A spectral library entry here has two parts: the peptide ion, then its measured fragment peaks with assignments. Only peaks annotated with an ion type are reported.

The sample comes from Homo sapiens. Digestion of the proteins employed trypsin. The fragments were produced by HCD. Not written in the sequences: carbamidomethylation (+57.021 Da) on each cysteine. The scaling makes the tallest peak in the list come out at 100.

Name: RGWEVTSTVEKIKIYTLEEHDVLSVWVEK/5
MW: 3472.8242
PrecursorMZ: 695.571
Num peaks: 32
110.071 17 imm(H)
129.102 48 y1-H2O
130.086 14 y1-NH3
136.075 90 imm(Y)
147.112 31 y1
159.091 36 imm(W)
276.155 7 y2
365.186 18 b6 2+
500.246 17 b9-NH3 2+
529.249 100 b4
561.301 18 y4
600.321 6 a5
606.319 17 y10 2+
628.320 67 b5
661.839 6 y11-H2O 2+
692.169 16 prec-NH3 5+
729.374 21 b6
747.397 30 y6
814.450 6 b14 2+
839.098 15 b21 3+
842.440 25 y14 2+
853.125 14 y21 3+
860.490 51 y7
886.811 21 y22 3+
915.826 49 y23 3+
917.452 7 b8
923.961 14 y15 2+
949.515 28 y24 3+
959.556 15 y8
999.482 6 b9-NH3
1044.538 8 y17 2+
1074.575 17 y9
Assignment confidence: 0.99

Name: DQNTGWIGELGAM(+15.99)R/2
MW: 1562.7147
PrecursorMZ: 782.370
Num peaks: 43
101.071 6 imm(Q)
102.055 3 imm(E)
158.093 2 y1-NH3
159.092 12 imm(W)
175.119 18 y1
216.098 26 a2
226.082 12 b2-H2O
227.066 18 b2-NH3
242.150 7 LGA internal
244.092 46 b2
255.108 6 NTG-H2O internal
273.119 6 NTG internal
322.154 6 y2
329.192 3 y3-CH4SO
340.124 2 b3-H2O
341.108 11 b3-NH3
345.155 3 TGW internal
358.134 13 b3
386.215 19 y4-CH4SO
393.192 3 y3
441.177 3 b4-H2O
450.214 15 y4
459.187 7 b4
498.194 2 b5-H2O
499.299 23 y5-CH4SO
563.300 14 y5
628.344 10 y6-CH4SO
684.274 2 b6-H2O
685.364 100 y7-CH4SO
692.335 7 y6
702.285 5 b6
749.362 52 y7
798.449 72 y8-CH4SO
815.363 2 b7
862.445 28 y8
984.531 25 y9-CH4SO
1041.549 47 y10-CH4SO
1048.520 6 y9
1049.523 6 y9 isotope
1105.557 11 y10
1142.596 18 y11-CH4SO
1206.591 5 y11
1256.644 15 y12-CH4SO
Assignment confidence: 0.90

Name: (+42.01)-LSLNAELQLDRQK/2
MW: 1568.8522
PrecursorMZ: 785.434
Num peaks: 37
128.107 100 a1
147.113 12 y1
173.128 5 SL-CO internal
186.088 8 NA internal
201.123 13 SL internal
215.139 49 a2
225.124 98 b2-H2O
228.134 14 LN internal
243.134 84 b2
315.131 7 NAE internal
315.169 8 SLN internal
338.207 50 b3-H2O
356.218 18 b3
428.215 9 LNAE internal
431.273 30 y3
452.255 7 b4-H2O
470.261 41 b4
513.304 6 a5
523.292 8 b5-H2O
524.274 5 b5-NH3
541.298 37 b5
546.296 24 y4
599.320 9 y10-NH3 2+
607.828 19 y10 2+
655.862 14 y11-NH3 2+
659.385 38 y5
664.369 32 y11 2+
670.340 25 b6
707.887 29 y12 2+
776.430 83 prec-H2O 2+
787.440 53 y6
900.527 64 y7
1029.569 73 y8
1100.608 65 y9
1197.612 17 y10-NH3
1214.647 97 y10
1327.734 41 y11
Assignment confidence: 0.99

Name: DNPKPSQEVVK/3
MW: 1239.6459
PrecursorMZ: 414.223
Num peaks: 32
129.103 73 y1-H2O
130.087 9 y1-NH3
147.113 17 y1
202.083 11 a2
212.068 14 b2-H2O
213.051 17 b2-NH3
226.156 37 PK internal
229.119 3 EV internal
230.078 23 b2
246.182 11 y2
295.142 2 PSQ-H2O internal
311.152 2 b6-H2O 2+
313.153 1 PSQ internal
337.867 2 y9 3+
345.250 9 y3
393.722 13 y7 2+
438.199 5 b4-NH3
442.197 8 PSQE internal
456.287 5 y4-H2O
457.770 8 y8 2+
474.294 19 y4
497.784 5 y9-NH3 2+
506.298 24 y9 2+
541.264 11 PSQEV internal
585.327 10 y5-NH3
602.351 3 y5
621.301 2 b6-H2O
640.329 7 PSQEVV internal
689.379 6 y6
768.426 6 y7-H2O
769.414 6 y7-NH3
786.438 100 y7
Assignment confidence: 0.99

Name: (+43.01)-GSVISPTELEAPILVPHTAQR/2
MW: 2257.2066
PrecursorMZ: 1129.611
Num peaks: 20
110.072 9 imm(H)
175.119 10 y1
188.066 11 b2
259.141 11 a3
269.124 51 b3-H2O
287.135 87 b3
310.140 15 PTE-H2O internal
328.151 20 PTE internal
400.219 32 b4
415.182 19 SPTE internal
487.254 9 b5
535.261 15 PHTAQ internal
570.274 25 PTELE internal
692.352 15 y6-NH3
709.374 100 y6
808.444 13 y7
921.532 12 y8
1131.665 61 y10
1202.699 27 y11
1331.735 14 y12
Assignment confidence: 0.99